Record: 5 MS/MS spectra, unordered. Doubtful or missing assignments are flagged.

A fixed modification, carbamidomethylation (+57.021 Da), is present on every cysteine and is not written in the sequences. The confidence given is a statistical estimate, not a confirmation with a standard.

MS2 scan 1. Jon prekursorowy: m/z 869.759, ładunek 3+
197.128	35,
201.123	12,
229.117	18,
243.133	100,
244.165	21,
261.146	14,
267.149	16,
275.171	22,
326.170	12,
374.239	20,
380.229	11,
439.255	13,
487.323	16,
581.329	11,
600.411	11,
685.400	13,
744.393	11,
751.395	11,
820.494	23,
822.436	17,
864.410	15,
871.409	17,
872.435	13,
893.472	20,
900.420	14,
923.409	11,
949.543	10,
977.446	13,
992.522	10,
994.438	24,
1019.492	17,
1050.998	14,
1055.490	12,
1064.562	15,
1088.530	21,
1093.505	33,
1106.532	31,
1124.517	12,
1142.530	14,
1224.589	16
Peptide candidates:
* ELKLDYQESPPGKEISCWSVEL | tentative, 60%
Measured neutral mass: 2606.255 Da
Peak labels: 243.13 = b2, 261.15 = y2, 380.23 = internal PPGK, 581.33 = b5-H2O, 744.39 = b6-H2O, 872.44 = b7-H2O, 1019.49 = b8, 1088.53 = b9-H2O, 1106.53 = b9, 1124.52 = b19 2+

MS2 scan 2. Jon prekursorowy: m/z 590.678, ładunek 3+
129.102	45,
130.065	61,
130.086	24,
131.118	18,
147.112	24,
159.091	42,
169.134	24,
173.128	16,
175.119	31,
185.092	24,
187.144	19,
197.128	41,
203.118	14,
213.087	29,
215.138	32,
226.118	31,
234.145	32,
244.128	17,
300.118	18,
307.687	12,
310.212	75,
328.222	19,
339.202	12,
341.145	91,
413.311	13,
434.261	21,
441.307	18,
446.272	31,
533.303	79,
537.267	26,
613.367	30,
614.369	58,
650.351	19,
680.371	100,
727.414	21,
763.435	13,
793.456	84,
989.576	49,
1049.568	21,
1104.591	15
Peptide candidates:
* LTIIPQDPVLFSGTLR | firm, 99%
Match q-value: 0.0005; Measured neutral mass: 1769.012 Da
Peak labels: 175.12 = y1, 185.09 = internal DP-CO, 187.14 = a2, 197.13 = b2-H2O, 213.09 = internal DP, 215.14 = b2, 226.12 = internal PQ, 310.21 = b3-H2O, 328.22 = b3, 339.20 = internal IPQ, 341.15 = internal PQD, 413.31 = a4, 441.31 = b4, 446.27 = y4, 533.30 = y5, 537.27 = internal PQDPV, 650.35 = internal PQDPVL, 680.37 = y6, 763.44 = b7-H2O, 793.46 = y7, 989.58 = y9

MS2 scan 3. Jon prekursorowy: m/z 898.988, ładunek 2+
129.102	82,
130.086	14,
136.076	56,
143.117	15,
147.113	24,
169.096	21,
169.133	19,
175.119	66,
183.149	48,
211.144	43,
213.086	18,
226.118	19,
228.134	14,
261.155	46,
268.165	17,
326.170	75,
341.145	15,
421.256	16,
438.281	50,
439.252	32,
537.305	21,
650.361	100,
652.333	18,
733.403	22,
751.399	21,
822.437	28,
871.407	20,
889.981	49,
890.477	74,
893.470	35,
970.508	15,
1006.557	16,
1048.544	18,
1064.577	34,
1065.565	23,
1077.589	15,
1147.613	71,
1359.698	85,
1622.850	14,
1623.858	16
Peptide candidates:
* APIRPDVVSEVSQLMR | good, 90%
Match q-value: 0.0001; Measured neutral mass: 1795.961 Da
Peak labels: 169.10 = b2, 175.12 = y1, 183.15 = internal PI-CO, 211.14 = internal PI, 213.09 = internal PD, 421.26 = b4-NH3, 438.28 = b4, 650.36 = b6, 733.40 = y6, 889.98 = p-H2O 2+, 890.48 = p-NH3 2+, 1048.54 = y9, 1064.58 = b10, 1147.61 = y10, 1359.70 = y12, 1622.85 = b15, 1623.86 = b15 isotope

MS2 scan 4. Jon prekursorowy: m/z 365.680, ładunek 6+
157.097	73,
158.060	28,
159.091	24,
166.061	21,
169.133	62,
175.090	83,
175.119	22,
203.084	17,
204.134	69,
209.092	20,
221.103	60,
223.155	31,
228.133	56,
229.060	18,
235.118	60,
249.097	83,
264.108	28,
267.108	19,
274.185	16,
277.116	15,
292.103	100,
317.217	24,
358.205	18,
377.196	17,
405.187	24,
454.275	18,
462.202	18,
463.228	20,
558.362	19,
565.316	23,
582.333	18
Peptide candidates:
* GVAM[Oxidation]NPVEHPHGGGNHQHIGK | good, 85%
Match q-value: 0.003; Measured neutral mass: 2188.036 Da
Peak labels: 157.10 = b2, 204.13 = y2, 228.13 = b3, 317.22 = y3, 454.28 = y4, 463.23 = internal PVEH, 582.33 = y5

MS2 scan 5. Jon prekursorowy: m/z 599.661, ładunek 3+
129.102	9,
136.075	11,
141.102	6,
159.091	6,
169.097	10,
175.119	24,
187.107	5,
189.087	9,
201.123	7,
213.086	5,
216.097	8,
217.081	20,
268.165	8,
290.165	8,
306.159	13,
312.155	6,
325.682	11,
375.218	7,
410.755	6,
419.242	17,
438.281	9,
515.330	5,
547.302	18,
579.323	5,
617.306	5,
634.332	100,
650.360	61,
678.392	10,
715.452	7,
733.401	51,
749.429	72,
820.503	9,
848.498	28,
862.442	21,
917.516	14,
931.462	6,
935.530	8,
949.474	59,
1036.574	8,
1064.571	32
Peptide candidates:
* APIRPDVVSEVSQLMR | firm, 99%
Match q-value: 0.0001; Measured neutral mass: 1795.961 Da
Peak labels: 141.10 = a2, 169.10 = b2, 175.12 = y1, 187.11 = internal VS, 189.09 = internal SE-CO, 213.09 = internal PD, 216.10 = internal SQ, 217.08 = internal SE, 306.16 = y2, 312.16 = internal PDV, 325.68 = b6 2+, 375.22 = b7 2+, 419.24 = y3, 438.28 = b4, 547.30 = y4, 579.32 = internal PIRPD, 617.31 = y5-NH3, 634.33 = y5, 650.36 = b6, 678.39 = internal PIRPDV, 733.40 = y6, 749.43 = b7, 820.50 = a8, 848.50 = b8, 862.44 = y7, 917.52 = b9-H2O, 931.46 = y8-H2O, 935.53 = b9, 949.47 = y8, 1036.57 = a10, 1064.57 = b10

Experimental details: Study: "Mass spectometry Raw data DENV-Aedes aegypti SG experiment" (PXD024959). Species in the dataset: Aedes aegypti and Dengue virus. The protein sample was treated with trypsin for digestion.